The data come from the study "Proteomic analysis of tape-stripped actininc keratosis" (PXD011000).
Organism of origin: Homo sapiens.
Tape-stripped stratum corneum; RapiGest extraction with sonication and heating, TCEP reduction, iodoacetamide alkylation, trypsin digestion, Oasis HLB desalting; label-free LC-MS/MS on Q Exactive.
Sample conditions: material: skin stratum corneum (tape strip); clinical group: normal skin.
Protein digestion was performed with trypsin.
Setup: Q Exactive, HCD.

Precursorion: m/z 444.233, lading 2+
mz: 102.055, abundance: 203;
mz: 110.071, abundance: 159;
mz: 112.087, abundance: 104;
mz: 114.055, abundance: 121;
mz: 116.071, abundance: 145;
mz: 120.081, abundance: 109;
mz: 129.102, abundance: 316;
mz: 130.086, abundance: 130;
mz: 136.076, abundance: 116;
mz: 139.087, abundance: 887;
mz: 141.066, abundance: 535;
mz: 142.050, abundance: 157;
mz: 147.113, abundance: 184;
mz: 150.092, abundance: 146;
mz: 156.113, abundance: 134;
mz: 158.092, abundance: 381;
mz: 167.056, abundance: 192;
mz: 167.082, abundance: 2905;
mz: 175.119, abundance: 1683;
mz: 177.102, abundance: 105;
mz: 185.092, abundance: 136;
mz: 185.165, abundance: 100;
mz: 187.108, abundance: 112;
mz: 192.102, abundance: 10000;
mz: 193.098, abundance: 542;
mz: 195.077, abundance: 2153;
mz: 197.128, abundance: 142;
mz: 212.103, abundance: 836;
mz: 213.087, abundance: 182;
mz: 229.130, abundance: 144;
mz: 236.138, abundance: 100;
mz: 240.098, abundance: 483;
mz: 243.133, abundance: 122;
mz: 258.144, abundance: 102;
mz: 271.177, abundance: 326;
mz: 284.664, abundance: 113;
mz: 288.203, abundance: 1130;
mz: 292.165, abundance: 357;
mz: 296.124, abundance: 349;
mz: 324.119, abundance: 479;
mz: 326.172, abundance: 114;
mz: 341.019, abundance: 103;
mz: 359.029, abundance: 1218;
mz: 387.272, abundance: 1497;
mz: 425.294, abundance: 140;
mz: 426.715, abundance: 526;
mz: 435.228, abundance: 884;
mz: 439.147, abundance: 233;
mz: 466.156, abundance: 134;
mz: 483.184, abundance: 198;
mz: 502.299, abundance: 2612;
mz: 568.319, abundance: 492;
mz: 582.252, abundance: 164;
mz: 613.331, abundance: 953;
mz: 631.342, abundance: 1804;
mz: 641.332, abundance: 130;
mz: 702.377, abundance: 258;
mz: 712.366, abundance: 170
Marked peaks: 102.055 -> imm(E), 112.087 -> imm(R-NH3), 158.092 -> a1, 175.119 -> y1, 229.130 -> a2, 240.098 -> b2-NH3, 271.177 -> y2-NH3, 288.203 -> y2, 387.272 -> y3, 435.228 -> p-H2O++, 483.184 -> b4-H2O, 502.299 -> y4, 582.252 -> b5-H2O, 613.331 -> y5-H2O, 631.342 -> y5, 702.377 -> y6
Suggested sequence: (cam)-QAEDVIR
Match confidence: 0.85
Monoisotopic mass: 886.4508 Da; Intensity explained: 34%; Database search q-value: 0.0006; Source protein: Dermokine (DMKN, Q6E0U4)